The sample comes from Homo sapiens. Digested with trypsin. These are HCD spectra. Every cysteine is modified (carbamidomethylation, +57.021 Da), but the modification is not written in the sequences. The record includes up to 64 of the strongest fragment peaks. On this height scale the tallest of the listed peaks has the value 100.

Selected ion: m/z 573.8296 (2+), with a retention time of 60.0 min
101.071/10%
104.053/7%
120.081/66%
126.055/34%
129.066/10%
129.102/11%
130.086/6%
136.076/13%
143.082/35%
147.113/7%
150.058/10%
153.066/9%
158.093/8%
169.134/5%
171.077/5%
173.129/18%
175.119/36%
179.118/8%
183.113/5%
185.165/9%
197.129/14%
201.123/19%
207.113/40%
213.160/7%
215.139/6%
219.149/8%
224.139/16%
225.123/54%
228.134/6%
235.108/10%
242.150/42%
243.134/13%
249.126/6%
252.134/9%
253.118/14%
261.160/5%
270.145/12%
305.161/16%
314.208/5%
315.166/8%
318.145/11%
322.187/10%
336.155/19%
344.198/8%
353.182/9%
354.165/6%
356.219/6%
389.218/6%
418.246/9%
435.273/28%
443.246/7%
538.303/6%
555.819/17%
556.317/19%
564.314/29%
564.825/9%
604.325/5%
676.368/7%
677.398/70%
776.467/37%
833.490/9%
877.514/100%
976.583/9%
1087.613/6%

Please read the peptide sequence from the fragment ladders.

Converting the precursor at m/z 573.8296 (2+) to neutral mass gives 1145.645 Da.

Here is the y series, read from the C-terminus and starting from water plus a proton (19.018):
y1 175.119: +156.101 = R
y2 322.187: +147.068 = F
y3 435.273: +113.086 = L/I
y4 564.314: +129.041 = E
y5 677.398: +113.084 = L/I
y6 776.467: +99.069 = V
y7 877.514: +101.047 = T
y8 976.583: +99.069 = V
From the final y ion to the full peptide (MH+): 170.07 = Q with the terminal +42.01

We read the b series from the N-terminus, starting from a proton (1.007):
b1 171.077: +170.070 = Q with the terminal +42.01
b2 270.145: +99.068 = V

The spectrum is assigned to [Acetyl]-QVTVLELFR, calculated mass 1145.644 Da. The masses do not tell L from I, so that choice is not read from the ladders.

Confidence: very strong
Fragment assignments: 101.071 is Q immonium, 120.081 is F immonium, 143.082 is a1, 158.093 is y1-NH3, 171.077 is b1, 173.129 is int VT-CO, 175.119 is y1, 183.113 is int VT-H2O, 185.165 is int VL-CO, 201.123 is int VT, 213.160 is int VL, 215.139 is int LE-CO, 225.123 is int LE-H2O, 242.150 is a2, 243.134 is int LE, 252.134 is b2-H2O, 253.118 is b2-NH3, 261.160 is int LF, 270.145 is b2, 305.161 is y2-NH3, 314.208 is int TVL, 322.187 is y2, 353.182 is b3-H2O, 354.165 is b3-NH3, 356.219 is int LEL, 418.246 is y3-NH3, 435.273 is y3, 564.314 is y4, 564.825 is precursor-H2O++, 677.398 is y5, 776.467 is y6, 877.514 is y7, 976.583 is y8